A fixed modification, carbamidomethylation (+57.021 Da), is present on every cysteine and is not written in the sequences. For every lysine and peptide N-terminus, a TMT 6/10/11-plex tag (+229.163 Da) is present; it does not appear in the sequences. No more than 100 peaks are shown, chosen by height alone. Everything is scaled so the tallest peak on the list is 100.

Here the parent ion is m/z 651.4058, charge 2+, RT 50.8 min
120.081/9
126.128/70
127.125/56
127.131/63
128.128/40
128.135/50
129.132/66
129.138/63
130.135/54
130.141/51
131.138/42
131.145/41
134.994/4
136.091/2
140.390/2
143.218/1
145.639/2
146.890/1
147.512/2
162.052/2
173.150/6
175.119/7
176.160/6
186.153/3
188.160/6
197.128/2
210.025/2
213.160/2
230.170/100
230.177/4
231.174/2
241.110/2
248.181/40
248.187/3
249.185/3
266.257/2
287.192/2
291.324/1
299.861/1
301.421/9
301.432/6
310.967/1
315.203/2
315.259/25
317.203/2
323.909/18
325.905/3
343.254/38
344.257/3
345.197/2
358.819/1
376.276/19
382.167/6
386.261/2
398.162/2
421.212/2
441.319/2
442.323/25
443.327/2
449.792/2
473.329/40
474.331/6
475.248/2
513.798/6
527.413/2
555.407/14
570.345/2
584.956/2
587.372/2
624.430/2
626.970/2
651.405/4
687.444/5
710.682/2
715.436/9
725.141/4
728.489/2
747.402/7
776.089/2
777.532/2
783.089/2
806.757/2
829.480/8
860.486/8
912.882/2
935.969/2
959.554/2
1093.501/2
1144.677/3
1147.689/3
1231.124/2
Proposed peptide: LVLCNPK (0.99)
Theoretical neutral mass: 1300.7943 Da
Precursor mass error: +2.1 ppm
Matched intensity: 81%
Cleavages seen: 6 of 6
Taxon: Mus musculus
Neutral mass: 1300.797 Da
Stretches of unproven order: none
Explained peaks:
| m/z | ion |
|---|---|
| 126.128 | tag reporter |
| 127.125 | tag reporter |
| 127.131 | tag reporter |
| 128.128 | tag reporter |
| 128.135 | tag reporter |
| 129.132 | tag reporter |
| 129.138 | tag reporter |
| 130.135 | tag reporter |
| 130.141 | tag reporter |
| 131.138 | tag reporter |
| 131.145 | tag reporter |
| 230.170 | cleaved tag |
| 231.174 | cleaved tag M+1 |
| 315.259 | a_1 |
| 343.254 | b_1 |
| 344.257 | b_1 M+1 |
| 376.276 | y_1 |
| 442.323 | b_2 |
| 443.327 | b_2 M+1 |
| 473.329 | y_2 |
| 474.331 | y_2 M+1 |
| 527.413 | a_3 |
| 555.407 | b_3 |
| 570.345 | y_3-NH3 |
| 587.372 | y_3 |
| 651.405 | p++ |
| 687.444 | a_4 |
| 715.436 | b_4 |
| 747.402 | y_4 |
| 829.480 | b_5 |
| 860.486 | y_5 |
| 959.554 | y_6 |

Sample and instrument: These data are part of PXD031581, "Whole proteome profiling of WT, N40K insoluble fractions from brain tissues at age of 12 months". Material from Mus musculus was analysed. Experimental condition: run type: fraction series; material: hippocampus; time: 12 months of age; extract: RIPA-insoluble fraction (8 M urea, 2% SDS); tmt mix: wild type and N40K transgenic; fraction: 34. Digest: trypsin. The instrument was Q Exactive HF, and the fragmentation method was HCD.